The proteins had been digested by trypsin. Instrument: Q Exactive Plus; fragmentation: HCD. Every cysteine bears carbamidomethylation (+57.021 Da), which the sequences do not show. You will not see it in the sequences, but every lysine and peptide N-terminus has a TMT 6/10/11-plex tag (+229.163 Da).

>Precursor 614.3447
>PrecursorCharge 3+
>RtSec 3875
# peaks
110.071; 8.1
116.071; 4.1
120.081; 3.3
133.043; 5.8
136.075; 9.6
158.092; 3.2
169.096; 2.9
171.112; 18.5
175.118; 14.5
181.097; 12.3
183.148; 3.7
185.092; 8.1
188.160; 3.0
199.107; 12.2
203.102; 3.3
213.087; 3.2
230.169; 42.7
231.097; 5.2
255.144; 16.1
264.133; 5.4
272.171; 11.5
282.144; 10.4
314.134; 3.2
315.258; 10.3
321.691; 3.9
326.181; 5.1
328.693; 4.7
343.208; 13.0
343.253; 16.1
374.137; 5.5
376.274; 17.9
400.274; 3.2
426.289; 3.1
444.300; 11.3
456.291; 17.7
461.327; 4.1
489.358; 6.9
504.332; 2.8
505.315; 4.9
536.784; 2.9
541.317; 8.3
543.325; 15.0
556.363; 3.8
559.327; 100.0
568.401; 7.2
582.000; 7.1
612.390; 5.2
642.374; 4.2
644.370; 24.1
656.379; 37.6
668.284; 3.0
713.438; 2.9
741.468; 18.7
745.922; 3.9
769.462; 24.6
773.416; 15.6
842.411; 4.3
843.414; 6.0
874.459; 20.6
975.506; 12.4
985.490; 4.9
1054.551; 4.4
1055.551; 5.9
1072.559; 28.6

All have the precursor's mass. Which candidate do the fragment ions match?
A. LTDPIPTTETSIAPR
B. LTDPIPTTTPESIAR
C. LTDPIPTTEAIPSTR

Answer: A (LTDPIPTTETSIAPR). Matched ions (b and y): 16 for A, 11 for B and 12 for C.

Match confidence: 0.99
Assigned peaks: 158.09 -> y1-NH3, 169.10 -> internal AP, 171.11 -> internal PT-CO, 175.12 -> y1, 181.10 -> internal PT-H2O, 185.09 -> internal DP-CO, 199.11 -> internal PT, 203.10 -> internal TT, 213.09 -> internal DP, 230.17 -> tag ion, 231.10 -> internal TE, 255.14 -> y2-NH3, 272.17 -> y2, 314.13 -> internal TDP, 315.26 -> a1, 326.18 -> y3-NH3, 343.21 -> y3, 343.25 -> b1, 426.29 -> b2-H2O, 444.30 -> b2, 456.29 -> y4, 536.78 -> y10²⁺, 541.32 -> b3-H2O, 543.33 -> y5, 559.33 -> b3, 644.37 -> y6, 656.38 -> b4, 741.47 -> a5, 769.46 -> b5, 773.42 -> y7, 874.46 -> y8, 975.51 -> y9, 1054.55 -> y10-H2O, 1072.56 -> y10